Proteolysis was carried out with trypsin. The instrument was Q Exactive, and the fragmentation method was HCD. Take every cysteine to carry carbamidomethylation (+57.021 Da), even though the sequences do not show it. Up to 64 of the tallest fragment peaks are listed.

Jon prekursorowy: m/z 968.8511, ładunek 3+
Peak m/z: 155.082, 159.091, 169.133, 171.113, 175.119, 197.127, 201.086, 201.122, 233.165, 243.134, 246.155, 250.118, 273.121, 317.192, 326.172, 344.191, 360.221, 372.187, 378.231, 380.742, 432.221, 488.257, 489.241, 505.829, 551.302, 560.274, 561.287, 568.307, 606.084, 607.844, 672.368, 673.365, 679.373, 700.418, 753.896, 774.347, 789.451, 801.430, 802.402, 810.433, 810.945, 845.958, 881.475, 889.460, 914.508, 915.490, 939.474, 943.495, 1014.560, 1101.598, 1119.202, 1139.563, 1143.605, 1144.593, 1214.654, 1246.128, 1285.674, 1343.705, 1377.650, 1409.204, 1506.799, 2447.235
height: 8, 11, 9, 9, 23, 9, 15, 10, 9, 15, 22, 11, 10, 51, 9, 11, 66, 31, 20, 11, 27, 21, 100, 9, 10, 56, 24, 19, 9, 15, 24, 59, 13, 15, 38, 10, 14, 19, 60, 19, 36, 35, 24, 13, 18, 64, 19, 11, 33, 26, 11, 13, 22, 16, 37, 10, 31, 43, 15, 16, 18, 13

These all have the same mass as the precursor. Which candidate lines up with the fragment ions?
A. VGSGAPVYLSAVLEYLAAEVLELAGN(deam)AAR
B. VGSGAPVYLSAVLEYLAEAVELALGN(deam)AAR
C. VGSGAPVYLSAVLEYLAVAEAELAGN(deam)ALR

The peptide is VGSGAPVYLSAVLEYLAAEVLELAGN(deam)AAR (A). Looking at matched b and y ions, we get 18 for A, 15 for B and 9 for C.

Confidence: 0.98
Explained peaks:
ion	m/z
internal-PV-CO	169.133
internal-AV	171.113
y(1)+	175.119
internal-PV	197.127
internal-AE	201.086
internal-LS	201.122
internal-LE	243.134
y(2)+	246.155
internal-GSGA	273.121
y(3)+	317.192
a(5)+	344.191
b(5)+	372.187
y(4)+	432.221
y(5)+	489.241
y(6)+	560.274
b(7)+	568.307
y(7)+	673.365
y(8)+	802.402
y(9)+	915.490
y(18)-NH3++	943.495
y(10)+	1014.560
b(12)+	1101.598
y(11)+	1143.605
b(13)+	1214.654
y(13)+	1285.674
b(14)+	1343.705
b(15)+	1506.799